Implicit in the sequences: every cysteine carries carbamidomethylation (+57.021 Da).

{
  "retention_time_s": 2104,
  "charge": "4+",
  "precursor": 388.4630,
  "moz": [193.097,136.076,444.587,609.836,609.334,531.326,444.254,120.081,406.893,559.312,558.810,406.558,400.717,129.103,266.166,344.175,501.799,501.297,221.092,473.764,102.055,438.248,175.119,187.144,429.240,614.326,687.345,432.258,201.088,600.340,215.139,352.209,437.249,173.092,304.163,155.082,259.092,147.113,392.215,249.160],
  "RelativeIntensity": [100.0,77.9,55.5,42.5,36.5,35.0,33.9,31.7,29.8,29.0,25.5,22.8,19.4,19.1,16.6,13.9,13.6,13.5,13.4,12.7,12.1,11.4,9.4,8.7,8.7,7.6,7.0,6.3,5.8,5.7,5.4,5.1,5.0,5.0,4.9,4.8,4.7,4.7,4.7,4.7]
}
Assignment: GYLTDKARDVKER (almost certain)
Modifications: none
Calculated mass: 1549.8213 Da
Precursor mass error: +1.1 ppm
Bonds covered: 9 of 12
Precursor neutral mass: 1549.823 Da
Order taken from the database: G1-Y2, A7-D9
Fragment ions:
ion	m/z
imm E	102.06
imm Y	136.08
y1	175.12
int. LT-CO	187.14
a2	193.10
int. LT	215.14
b2	221.09
y4^2	266.17
y2	304.16
y10^3	406.56
y10^3+i	406.89
y3	432.26
y7^2	437.25
y11^3	444.25
y8^2	501.30
y8^2+i	501.80
y4	531.33
y9^2	558.81
y9^2+i	559.31
y10^2	609.33
y10^2+i	609.84

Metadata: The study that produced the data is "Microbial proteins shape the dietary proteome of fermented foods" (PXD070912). Recorded for this sample: material: tempeh; extract: SDS lysate, S-Trap tryptic peptides. Digestion was done with trypsin. The instrument in this experiment was Orbitrap Exploris 480; ions were fragmented by HCD.